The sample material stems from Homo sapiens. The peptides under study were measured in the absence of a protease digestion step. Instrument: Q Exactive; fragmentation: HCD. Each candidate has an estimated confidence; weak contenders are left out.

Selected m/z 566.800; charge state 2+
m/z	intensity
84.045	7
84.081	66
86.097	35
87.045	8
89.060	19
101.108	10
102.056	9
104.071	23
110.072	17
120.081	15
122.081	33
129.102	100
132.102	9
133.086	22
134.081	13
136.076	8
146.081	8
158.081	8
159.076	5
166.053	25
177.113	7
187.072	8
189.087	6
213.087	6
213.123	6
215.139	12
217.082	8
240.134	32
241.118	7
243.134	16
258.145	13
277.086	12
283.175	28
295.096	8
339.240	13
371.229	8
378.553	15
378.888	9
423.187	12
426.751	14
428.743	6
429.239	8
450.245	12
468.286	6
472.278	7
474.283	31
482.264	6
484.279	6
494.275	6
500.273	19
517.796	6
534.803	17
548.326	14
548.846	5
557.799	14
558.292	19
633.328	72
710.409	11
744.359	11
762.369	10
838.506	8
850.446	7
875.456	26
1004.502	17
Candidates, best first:
- KELEPLKEM[Oxidation]	confident
Modifications: oxidation on M9
Monoisotopic mass: 1131.5846 Da
Matched intensity: 49%
Bonds covered: 7 of 8
Order not shown by the fragments: P5-L6
Annotated peaks:
84.045 imm E-H2O
84.081 imm K-NH3
86.097 imm L/I
101.108 a1
102.056 imm E
166.053 y1
240.134 b2-H2O
241.118 b2-NH3
258.145 b2
277.086 y2-H2O
295.096 y2
339.240 internal PLK
371.229 b3
423.187 y3
472.278 a4
482.264 b4-H2O
484.279 b8++
500.273 b4
534.803 prec-CH4SO++
557.799 prec-H2O++
558.292 prec-NH3++
633.328 y5
710.409 b6
744.359 y6-H2O
762.369 y6
838.506 b7
875.456 y7
1004.502 y8